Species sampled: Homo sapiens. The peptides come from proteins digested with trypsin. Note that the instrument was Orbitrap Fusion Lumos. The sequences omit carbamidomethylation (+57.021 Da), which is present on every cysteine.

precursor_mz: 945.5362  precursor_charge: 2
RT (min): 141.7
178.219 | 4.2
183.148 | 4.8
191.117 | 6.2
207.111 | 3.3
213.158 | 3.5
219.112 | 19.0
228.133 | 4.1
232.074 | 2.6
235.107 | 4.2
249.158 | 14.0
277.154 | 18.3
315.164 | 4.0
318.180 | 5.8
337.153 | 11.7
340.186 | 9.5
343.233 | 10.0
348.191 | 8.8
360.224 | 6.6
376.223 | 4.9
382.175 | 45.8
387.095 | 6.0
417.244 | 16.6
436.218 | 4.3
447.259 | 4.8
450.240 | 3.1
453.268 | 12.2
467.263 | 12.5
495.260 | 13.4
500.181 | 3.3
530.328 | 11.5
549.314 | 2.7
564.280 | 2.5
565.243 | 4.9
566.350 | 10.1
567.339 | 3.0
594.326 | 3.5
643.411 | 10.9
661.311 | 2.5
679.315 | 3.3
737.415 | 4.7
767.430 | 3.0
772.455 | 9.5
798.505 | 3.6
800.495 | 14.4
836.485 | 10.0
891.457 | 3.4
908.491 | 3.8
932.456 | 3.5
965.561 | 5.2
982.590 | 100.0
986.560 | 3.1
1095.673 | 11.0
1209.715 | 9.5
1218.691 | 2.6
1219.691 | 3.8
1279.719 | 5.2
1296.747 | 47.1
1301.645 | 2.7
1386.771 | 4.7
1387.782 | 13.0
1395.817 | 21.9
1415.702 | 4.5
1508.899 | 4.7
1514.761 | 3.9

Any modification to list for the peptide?
The answer is no.

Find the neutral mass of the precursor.
With 1.00728 as the proton mass, (m/z − 1.00728) × 2 = 1889.058 Da.

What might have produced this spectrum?
FAYLVSNIPIELLGNVK, very strong, 99%

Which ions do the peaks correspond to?
a2 191.117
int. AY-CO 207.111
int. LV 213.158
b2 219.112
int. NI 228.133
int. AY 235.107
int. YL-CO 249.158
int. YL 277.154
int. SNI 315.164
int. PIE 340.186
int. AYL 348.191
y3 360.224
int. YLV 376.223
b3 382.175
y4 417.244
int. AYLV 447.259
int. IPIE 453.268
a4 467.263
b4 495.260
y5 530.328
int. PIELL 566.350
b5 594.326
y6 643.411
y7 772.455
y15++ 836.485
b8-NH3 891.457
b8 908.491
y9-NH3 965.561
y9 982.590
y10 1095.673
y11 1209.715
y12-NH3 1279.719
y12 1296.747
y13 1395.817
y14 1508.899

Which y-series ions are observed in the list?
y3, y4, y5, y6, y7, y9, y10, y11, y12, y13, y14 and y15.